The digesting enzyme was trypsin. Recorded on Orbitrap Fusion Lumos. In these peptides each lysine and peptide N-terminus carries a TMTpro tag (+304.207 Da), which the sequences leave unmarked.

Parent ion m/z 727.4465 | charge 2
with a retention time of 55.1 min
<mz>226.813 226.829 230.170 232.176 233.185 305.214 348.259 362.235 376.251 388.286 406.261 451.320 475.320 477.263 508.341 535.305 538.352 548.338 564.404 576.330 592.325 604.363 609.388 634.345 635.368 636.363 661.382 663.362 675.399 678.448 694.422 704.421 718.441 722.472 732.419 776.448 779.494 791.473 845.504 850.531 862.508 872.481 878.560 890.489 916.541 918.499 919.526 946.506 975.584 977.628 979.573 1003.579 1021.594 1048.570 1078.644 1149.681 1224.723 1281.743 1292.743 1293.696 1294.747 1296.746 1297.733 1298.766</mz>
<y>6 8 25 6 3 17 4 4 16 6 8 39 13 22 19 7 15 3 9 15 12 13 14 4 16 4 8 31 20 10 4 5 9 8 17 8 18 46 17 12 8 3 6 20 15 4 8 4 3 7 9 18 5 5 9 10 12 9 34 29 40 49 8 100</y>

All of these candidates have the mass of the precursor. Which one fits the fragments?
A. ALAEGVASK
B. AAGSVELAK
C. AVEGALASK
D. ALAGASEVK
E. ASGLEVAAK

C fits best.

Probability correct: 0.99
Peak assignments: y1 = 451.320, y2 = 538.352, y3 = 609.388, y4 = 722.472, y6 = 850.531, y7 = 979.573, y8 = 1078.644, b1 = 376.251, b2 = 475.320, b3 = 604.363, b4 = 661.382, b5 = 732.419, b6 = 845.504, b7 = 916.541, b8 = 1003.579, a1 = 348.259, a5 = 704.421, a8 = 975.584, precursor-H2O²⁺ = 718.441, intact tag = 305.214
Apparently also in the isolation window: TEGAPWGK, 2+, precursor 727.42. Ions: y2 = 508.341, b2 = 535.305, b3 = 592.325, b4 = 663.362, y3 = 694.422, y4 = 791.473, y5 = 862.508, y6 = 919.526, y7 = 1048.570